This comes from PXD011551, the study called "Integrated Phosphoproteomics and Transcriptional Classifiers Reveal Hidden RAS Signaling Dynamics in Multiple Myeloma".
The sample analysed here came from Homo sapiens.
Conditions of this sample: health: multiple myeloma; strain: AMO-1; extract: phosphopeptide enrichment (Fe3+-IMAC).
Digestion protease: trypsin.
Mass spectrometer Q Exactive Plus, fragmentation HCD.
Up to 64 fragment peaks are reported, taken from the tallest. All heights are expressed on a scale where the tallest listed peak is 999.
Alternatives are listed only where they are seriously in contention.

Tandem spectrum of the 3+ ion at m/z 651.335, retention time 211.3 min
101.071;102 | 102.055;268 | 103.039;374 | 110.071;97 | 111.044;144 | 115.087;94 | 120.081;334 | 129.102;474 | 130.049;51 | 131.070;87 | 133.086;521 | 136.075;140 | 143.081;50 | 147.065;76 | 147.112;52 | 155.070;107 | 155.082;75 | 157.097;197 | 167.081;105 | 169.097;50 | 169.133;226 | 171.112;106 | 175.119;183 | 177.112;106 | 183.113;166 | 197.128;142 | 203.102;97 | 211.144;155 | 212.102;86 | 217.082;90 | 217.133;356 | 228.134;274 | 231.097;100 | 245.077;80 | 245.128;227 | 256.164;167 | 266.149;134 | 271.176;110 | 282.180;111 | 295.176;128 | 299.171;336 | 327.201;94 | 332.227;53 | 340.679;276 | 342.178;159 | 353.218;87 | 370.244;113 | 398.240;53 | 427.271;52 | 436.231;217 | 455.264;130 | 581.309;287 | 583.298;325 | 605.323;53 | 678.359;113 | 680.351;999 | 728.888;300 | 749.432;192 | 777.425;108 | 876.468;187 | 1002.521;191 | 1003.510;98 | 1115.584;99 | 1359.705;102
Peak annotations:
175.119  y1
436.231  y4
583.298  y5
680.351  y6
340.679  y6^2
876.468  y8
157.097  b2
256.164  b3
327.201  b4
398.240  b5
1002.521  y10-98
728.888  y14-98^2
129.102  a2
370.244  a5
228.134  int. GVA
266.149  int. APP
299.171  int. GVAA
342.178  int. PPF
455.264  int. PPFL
120.081  immonium F
Top hit: VGVAAPPFLGS[Phospho]PVPFGGFR - near certain, 99%
Mods: phosphorylation on S11; Molecular formula: C91H135N22O24P; Calculated monoisotopic mass: 1950.9757 Da; Share of listed intensity explained: 46%; Bonds covered: 9 of 18; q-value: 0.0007; Source protein: Pygopus homolog 2 (PYGO2, Q9BRQ0); Species: Homo sapiens; Measured neutral mass: 1950.983 Da; Stretches of unproven order: V1-G2, P6-S11, P12-V13, G16-F18